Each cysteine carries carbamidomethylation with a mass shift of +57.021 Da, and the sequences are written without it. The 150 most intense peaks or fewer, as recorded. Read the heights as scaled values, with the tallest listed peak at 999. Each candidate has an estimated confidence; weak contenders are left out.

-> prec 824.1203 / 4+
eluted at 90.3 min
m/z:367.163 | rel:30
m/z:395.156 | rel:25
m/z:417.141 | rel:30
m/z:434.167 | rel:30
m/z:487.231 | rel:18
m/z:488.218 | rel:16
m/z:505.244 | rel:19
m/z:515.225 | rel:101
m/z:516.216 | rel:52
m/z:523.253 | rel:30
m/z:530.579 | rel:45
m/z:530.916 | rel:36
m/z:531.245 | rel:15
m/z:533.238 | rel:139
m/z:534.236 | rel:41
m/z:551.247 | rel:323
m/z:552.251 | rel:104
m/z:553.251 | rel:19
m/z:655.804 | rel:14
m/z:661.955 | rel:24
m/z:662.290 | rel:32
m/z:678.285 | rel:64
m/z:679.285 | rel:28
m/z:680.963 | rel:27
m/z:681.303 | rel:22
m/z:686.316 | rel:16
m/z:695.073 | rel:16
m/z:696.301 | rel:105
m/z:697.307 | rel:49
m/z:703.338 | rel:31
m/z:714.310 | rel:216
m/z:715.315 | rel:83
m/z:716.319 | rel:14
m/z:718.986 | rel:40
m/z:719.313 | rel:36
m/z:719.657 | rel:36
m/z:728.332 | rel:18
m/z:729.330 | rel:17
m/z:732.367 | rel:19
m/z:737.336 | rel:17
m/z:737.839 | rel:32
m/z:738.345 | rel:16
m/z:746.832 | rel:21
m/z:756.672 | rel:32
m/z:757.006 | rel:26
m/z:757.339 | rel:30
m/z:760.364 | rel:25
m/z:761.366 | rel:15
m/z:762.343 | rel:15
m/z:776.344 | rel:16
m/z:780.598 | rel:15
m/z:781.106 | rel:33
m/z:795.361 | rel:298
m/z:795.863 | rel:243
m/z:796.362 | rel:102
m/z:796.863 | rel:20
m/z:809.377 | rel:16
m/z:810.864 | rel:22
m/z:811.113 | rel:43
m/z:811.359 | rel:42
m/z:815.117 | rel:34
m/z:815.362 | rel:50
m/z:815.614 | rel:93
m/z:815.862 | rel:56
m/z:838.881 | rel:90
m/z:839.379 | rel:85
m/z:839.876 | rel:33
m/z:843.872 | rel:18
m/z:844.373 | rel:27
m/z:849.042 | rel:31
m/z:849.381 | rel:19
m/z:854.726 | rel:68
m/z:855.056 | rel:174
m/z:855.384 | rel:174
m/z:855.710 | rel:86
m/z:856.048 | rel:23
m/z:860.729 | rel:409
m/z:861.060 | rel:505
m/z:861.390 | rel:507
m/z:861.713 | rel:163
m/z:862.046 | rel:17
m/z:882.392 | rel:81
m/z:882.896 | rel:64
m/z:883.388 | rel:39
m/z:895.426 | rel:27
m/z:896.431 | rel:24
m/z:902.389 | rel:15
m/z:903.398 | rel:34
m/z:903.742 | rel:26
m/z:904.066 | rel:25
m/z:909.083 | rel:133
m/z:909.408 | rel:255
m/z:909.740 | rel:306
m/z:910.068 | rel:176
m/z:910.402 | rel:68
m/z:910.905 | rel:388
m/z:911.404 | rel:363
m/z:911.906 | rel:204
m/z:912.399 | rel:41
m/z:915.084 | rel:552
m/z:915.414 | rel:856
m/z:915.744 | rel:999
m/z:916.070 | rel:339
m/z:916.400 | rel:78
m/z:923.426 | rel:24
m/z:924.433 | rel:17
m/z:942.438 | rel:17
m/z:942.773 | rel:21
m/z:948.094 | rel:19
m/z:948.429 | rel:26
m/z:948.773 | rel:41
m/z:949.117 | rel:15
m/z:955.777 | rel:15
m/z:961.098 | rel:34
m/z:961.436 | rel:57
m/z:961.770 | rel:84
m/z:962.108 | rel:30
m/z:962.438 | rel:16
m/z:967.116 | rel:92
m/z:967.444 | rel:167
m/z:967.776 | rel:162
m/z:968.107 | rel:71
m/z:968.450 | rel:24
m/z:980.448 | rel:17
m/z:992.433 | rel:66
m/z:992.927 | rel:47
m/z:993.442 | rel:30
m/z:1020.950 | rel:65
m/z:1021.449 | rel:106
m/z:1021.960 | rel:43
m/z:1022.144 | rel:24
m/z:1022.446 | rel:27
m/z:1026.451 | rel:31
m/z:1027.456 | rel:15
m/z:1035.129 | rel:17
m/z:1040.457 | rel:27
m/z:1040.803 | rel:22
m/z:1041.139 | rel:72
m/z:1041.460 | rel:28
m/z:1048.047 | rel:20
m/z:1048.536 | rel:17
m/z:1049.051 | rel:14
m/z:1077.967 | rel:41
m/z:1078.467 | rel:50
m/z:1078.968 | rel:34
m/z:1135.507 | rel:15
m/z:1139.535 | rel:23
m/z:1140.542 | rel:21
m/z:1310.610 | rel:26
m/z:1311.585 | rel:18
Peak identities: {"746.832": "y12²⁺", "795.361": "y13²⁺", "530.579": "y13³⁺", "838.881": "y14²⁺", "882.392": "y15²⁺", "910.905": "y16²⁺", "992.433": "y17²⁺", "661.955": "y17³⁺", "1020.950": "y18²⁺", "680.963": "y18³⁺", "1077.967": "y19²⁺", "718.986": "y19³⁺", "756.672": "y20³⁺", "860.729": "y23³⁺", "915.084": "y24³⁺", "948.094": "y25³⁺", "967.116": "y26³⁺", "1021.449": "y27³⁺", "395.156": "b4", "551.247": "b6", "714.310": "b7", "811.359": "b8", "1026.451": "b10", "1139.535": "b11", "1310.610": "b13", "1040.457": "b29³⁺", "737.839": "y12-H2O²⁺", "902.389": "y16-NH3²⁺", "434.167": "b5-H2O", "533.238": "b6-H2O", "696.301": "b7-H2O", "367.163": "a4", "523.253": "a6", "686.316": "a7", "530.916": "y13³⁺ isotope", "531.245": "y13³⁺ 2nd isotope", "534.236": "b6-H2O isotope", "552.251": "b6 isotope", "553.251": "b6 2nd isotope", "662.290": "y17³⁺ isotope", "681.303": "y18³⁺ isotope", "697.307": "b7-H2O isotope", "715.315": "b7 isotope", "716.319": "b7 2nd isotope", "738.345": "y12-H2O²⁺ isotope", "757.006": "y20³⁺ isotope", "757.339": "y20³⁺ 2nd isotope", "795.863": "y13²⁺ isotope", "796.362": "y13²⁺ 2nd isotope", "796.863": "y13²⁺ 3rd isotope", "839.379": "y14²⁺ isotope", "839.876": "y14²⁺ 2nd isotope", "861.060": "y23³⁺ isotope", "861.390": "y23³⁺ 2nd isotope", "882.896": "y15²⁺ isotope", "911.404": "y16²⁺ isotope", "911.906": "y16²⁺ 2nd isotope", "915.414": "y24³⁺ isotope", "915.744": "y24³⁺ 2nd isotope", "916.070": "y24³⁺ 3rd isotope", "948.429": "y25³⁺ isotope", "967.444": "y26³⁺ isotope", "967.776": "y26³⁺ 2nd isotope", "968.107": "y26³⁺ 3rd isotope", "992.927": "y17²⁺ isotope", "1027.456": "b10 isotope", "1078.467": "y19²⁺ isotope", "1078.968": "y19²⁺ 2nd isotope", "1140.542": "b11 isotope"}
Sequence: SSGYGVYPSQLNGYGSSPPYSQMDREHSSR, 99%
Calculated monoisotopic mass: 3292.4480 Da; Share of listed intensity explained: 70%; Protein match: Epidermal growth factor receptor kinase substrate 8 (Eps8, Q08509); Residues whose order the peaks leave open: S1-G3, S9-Q10, P19-S29

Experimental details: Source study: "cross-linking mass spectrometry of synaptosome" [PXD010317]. Sample: Mus musculus. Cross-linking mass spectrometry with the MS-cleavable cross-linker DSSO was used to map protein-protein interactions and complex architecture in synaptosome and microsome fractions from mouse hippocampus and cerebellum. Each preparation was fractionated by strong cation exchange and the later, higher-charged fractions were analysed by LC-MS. Recorded for this sample: run type: fraction series; strain: C57BL/6; material: cerebellum; extract: synaptosome fraction; treatment: DSSO cross-linking; fraction: SCX fraction 18. Protease: trypsin. Measured on LTQ Orbitrap Elite (CID).